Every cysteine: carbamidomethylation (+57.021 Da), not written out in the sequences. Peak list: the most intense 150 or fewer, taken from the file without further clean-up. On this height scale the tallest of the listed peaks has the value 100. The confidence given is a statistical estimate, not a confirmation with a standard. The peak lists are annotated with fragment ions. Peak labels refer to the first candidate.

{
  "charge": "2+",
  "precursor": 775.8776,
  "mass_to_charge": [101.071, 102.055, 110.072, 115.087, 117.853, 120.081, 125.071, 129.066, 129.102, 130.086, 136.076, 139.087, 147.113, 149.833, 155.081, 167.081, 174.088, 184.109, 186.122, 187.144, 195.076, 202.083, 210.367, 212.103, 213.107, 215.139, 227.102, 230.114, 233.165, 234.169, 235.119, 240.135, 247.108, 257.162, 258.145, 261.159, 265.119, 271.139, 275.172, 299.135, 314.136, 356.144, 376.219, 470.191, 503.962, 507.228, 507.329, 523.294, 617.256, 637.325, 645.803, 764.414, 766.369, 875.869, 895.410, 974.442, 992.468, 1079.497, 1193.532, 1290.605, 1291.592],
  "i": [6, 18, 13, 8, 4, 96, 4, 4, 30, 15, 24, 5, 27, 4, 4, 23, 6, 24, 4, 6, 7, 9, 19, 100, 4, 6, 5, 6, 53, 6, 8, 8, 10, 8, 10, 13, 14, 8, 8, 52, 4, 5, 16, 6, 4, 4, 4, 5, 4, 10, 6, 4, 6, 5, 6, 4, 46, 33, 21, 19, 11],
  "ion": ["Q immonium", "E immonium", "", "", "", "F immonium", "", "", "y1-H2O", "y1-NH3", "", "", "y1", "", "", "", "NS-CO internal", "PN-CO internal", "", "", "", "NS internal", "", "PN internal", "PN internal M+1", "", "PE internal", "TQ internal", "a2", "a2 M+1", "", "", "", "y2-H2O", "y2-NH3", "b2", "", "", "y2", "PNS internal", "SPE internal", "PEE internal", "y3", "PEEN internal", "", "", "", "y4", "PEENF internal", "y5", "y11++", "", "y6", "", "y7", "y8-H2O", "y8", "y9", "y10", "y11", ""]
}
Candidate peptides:
1. IFPNSPEENFTQK (confident)
Calculated monoisotopic mass: 1549.7413 Da | Backbone bonds with an ion: 11 of 12 | Protein's organism: Cupriavidus necator | Observed mass: 1549.741 Da

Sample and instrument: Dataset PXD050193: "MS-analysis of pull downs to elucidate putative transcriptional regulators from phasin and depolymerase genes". The sample derives from Cupriavidus necator H16. Promoter pull-down assays with crude protein extracts of a Ralstonia eutropha (Cupriavidus necator) H16-derived PHA copolymer-producing strain were used to find putative transcriptional regulators of the phasin gene phaP1 and the depolymerase genes phaZ3 and phaZ5. Extracts came from the growth phase (24 h, basal PHA) and the PHA-accumulation phase (72 h) on canola oil. Sample details: strain: Re2058/pCB113 (derived from H16); material: promoter pull-down eluate from crude protein extract; medium: mineral salts medium with canola oil and urea; treatment: promoter DNA pull-down. Enzyme: trypsin. Acquisition was done on Q Exactive HF. These are deconvoluted peaks, so an ion of higher charge, the precursor included, can appear at its 1+ m/z.